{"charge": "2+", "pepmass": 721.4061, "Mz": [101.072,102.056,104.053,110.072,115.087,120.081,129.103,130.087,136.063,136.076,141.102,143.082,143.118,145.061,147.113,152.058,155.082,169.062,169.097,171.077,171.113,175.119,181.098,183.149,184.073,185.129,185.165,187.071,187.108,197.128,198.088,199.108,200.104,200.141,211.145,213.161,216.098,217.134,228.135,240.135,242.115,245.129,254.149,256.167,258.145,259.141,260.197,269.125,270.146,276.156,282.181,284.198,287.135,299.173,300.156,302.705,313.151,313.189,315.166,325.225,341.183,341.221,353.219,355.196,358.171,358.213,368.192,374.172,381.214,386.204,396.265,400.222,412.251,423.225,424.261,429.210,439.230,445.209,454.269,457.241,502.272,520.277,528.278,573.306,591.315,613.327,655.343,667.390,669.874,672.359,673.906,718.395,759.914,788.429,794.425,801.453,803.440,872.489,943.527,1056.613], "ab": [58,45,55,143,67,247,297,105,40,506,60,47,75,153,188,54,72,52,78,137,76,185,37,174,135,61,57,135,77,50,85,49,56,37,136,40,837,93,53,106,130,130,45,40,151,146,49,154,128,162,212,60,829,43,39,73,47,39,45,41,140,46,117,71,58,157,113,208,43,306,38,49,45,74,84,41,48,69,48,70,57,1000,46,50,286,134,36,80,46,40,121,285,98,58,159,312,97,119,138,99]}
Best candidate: SGAAVIAAPIAPFEK 99%
Formula: C67H108N16O19; Monoisotopic mass: 1440.7977 Da; Error: -0.0 ppm; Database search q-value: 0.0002; Organism: Neurospora crassa; Order not shown by the fragments: S1-G2, P9-I10
Peak identities: y4+ 520.277, b3+ 216.098, b4+ 287.135, y7+ 801.453, b5+ 386.204, y1-H2O+ 129.103, y5+ 591.315, Imm-F 120.081, int(API) 282.181, int(PFE) 374.172, y1+ 147.113, int(PI-CO) 183.149, y2+ 276.156, b4-H2O+ 269.125, b2+ 145.061, y2-H2O+ 258.145, a4+ 259.141, y9+ 943.527, int(PI) 211.145, int(PF) 245.129, y8+ 872.489, int(IAAP) 353.219, b5-H2O+ 368.192, int(AAP) 240.135, y1-NH3+ 130.087, y10+ 1056.613, int(PF-CO) 217.134, b3-H2O+ 198.088, int(AP) 169.097, int(AV) 171.113, int(AV-CO) 143.118, y3+ 423.225, int(APFE) 445.209, int(AA-CO) 115.087, int(IA) 185.129, int(AVI) 284.198, int(AP-CO) 141.102, y4-H2O+ 502.272, int(VI-CO) 185.165, int(GAA) 200.104, y5-H2O+ 573.306, int(AA) 143.082, Imm-E 102.056, int(GAAV) 299.173, int(VI) 213.161, int(IAA) 256.167, int(PIAPFE) 655.343

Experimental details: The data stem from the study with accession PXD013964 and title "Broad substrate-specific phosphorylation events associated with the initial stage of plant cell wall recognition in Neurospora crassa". Organism(s): Neurospora crassa. For digestion, trypsin was used. Instrument for these spectra: Q Exactive.